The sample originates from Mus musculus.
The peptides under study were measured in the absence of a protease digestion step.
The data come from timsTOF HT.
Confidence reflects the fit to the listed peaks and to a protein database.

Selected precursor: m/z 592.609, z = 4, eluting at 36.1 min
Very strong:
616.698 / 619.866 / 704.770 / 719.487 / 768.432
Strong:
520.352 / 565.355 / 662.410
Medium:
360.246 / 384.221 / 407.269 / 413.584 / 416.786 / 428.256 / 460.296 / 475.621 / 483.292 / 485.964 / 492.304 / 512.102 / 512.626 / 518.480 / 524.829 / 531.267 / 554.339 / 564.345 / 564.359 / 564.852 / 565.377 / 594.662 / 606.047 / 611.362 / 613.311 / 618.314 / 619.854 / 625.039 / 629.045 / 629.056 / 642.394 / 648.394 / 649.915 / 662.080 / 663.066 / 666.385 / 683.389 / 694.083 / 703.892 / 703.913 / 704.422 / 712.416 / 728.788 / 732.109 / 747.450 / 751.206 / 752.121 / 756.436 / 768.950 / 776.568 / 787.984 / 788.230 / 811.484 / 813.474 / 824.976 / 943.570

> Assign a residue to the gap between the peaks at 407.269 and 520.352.
The difference is 113.083, which corresponds to leucine or isoleucine (L/I), residue mass 113.084.

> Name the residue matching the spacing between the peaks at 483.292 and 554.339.
The gap comes to 71.047. The residue that fits is alanine (A), residue mass 71.037.

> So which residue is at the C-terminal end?
Lysine, K.

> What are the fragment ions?
407.269 -> y3; 520.352 -> y4; 719.487 -> y6; 360.246 -> y6²⁺; 416.786 -> y7²⁺; 565.355 -> y10²⁺; 629.045 -> y17³⁺; 662.080 -> y18³⁺; 704.770 -> y19³⁺; 752.121 -> y21³⁺; 564.345 -> y21⁴⁺; 384.221 -> b4; 483.292 -> b5; 554.339 -> b6; 619.866 -> b12²⁺; 413.584 -> b12³⁺; 703.913 -> b14²⁺; 768.432 -> b15²⁺; 512.626 -> b15³⁺; 824.976 -> b16²⁺; 616.698 -> b18³⁺; 611.362 -> b12-NH3²⁺; 460.296 -> internal KAIF

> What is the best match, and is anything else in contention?
[Acetyl]-AAAKVALTKRADPAELKAIFLK, probability 0.99